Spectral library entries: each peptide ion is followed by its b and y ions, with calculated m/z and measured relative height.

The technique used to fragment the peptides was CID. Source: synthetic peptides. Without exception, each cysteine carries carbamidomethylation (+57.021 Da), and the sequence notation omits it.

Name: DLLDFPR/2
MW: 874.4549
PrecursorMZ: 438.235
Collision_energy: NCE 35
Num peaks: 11
175.119 2 y1
229.118 50 b2
272.172 7 y2
324.179 13 y5++
342.202 32 b3
380.721 2 y6++
419.240 22 y3
457.229 13 b4
534.267 70 y4
604.298 4 b5
647.351 100 y5

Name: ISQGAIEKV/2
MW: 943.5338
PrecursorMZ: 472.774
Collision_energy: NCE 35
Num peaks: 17
201.123 30 b2
246.181 38 y2
329.182 9 b3
372.716 60 y7++
375.224 36 y3
386.203 8 b4
414.235 46 b8++
416.232 16 y8++
457.241 46 b5
488.308 29 y4
559.345 15 y5
570.325 40 b6
616.366 100 y6
699.367 47 b7
744.425 85 y7
827.462 35 b8
831.457 52 y8

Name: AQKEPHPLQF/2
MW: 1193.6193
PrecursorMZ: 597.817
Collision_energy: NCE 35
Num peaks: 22
200.103 16 b2
277.650 21 b5++
294.145 22 y2
328.198 13 b3
346.180 1 b6++
407.229 5 y3
434.222 2 y7++
451.248 9 b8++
457.241 55 b4
498.269 55 y8++
504.282 93 y4
515.277 100 b9++
554.293 8 b5
562.298 10 y9++
641.341 13 y5
691.352 96 b6
738.393 80 y6
788.405 3 b7
867.436 26 y7
901.489 42 b8
995.531 59 y8
1029.548 3 b9

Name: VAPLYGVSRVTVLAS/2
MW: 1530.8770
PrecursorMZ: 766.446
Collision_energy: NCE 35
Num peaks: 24
290.171 10 y3
389.239 4 y4
466.282 1 y9++
472.272 2 b9++
490.287 4 y5
521.806 2 b10++
544.313 2 b5
572.330 7 b11++
589.356 1 y6
601.334 1 b6
621.864 23 b12++
678.406 71 b13++
681.393 10 y13++
700.403 4 b7
713.924 100 b14++
745.457 2 y7
832.489 2 y8
943.536 6 b9
988.579 3 y10
1042.604 12 b10
1143.652 14 b11
1151.642 1 y11
1242.720 59 b12
1355.805 1 b13

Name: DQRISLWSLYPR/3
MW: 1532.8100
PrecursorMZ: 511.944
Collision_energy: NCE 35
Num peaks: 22
244.093 1 b2
272.172 18 y2
274.663 3 y4++
300.659 2 b5++
318.179 21 y5++
357.201 6 b6++
400.194 2 b3
411.219 44 y6++
435.235 100 y3
450.240 78 b7++
493.756 56 b8++
548.319 35 y4
550.298 67 b9++
600.310 5 b5
631.830 27 b10++
635.351 57 y5
645.870 4 y10++
680.356 2 b11++
713.394 31 b6
821.430 9 y6
899.473 14 b7
986.505 4 b8

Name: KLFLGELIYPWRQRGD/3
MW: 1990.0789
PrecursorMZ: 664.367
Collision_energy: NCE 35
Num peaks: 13
242.186 1 b2
457.789 2 b8++
502.339 3 b4
539.265 4 y8++
595.807 4 y9++
652.349 9 y10++
688.403 2 b6
716.870 5 y11++
745.381 43 y12++
801.923 31 y13++
875.457 100 y14++
914.459 2 y7
931.999 76 y15++

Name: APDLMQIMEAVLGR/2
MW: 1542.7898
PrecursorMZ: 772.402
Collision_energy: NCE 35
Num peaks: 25
232.140 17 y2
284.124 12 b3
345.224 20 y3
397.208 23 b4
444.293 48 y4
515.330 62 y5
528.249 42 b5
574.302 5 y10++
630.844 18 y11++
644.373 65 y6
656.307 40 b6
688.357 2 y12++
736.884 43 y13++
775.413 2 y7
888.497 78 y8
900.432 25 b8
1016.556 100 y9
1029.474 28 b9
1100.511 35 b10
1147.596 62 y10
1199.580 25 b11
1260.680 10 y11
1312.664 13 b12
1369.685 7 b13
1375.707 10 y12

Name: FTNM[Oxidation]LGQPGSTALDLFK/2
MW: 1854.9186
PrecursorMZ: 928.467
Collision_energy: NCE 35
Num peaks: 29
294.181 1 y2
407.265 2 y3
510.202 2 b4
522.292 5 y4
623.286 4 b5
635.376 4 y5
673.869 2 y13++
680.307 2 b6
706.413 4 y6
747.387 2 y14++
804.409 5 y15++
807.461 5 y7
808.366 26 b7
854.932 2 y16++
894.493 2 y8
905.419 4 b8
951.515 3 y9
1048.567 100 y10
1049.472 41 b10
1150.520 1 b11
1176.626 5 y11
1221.557 1 b12
1233.647 20 y12
1334.641 2 b13
1346.731 4 y13
1449.668 3 b14
1493.767 1 y14
1562.752 2 b15
1709.820 2 b16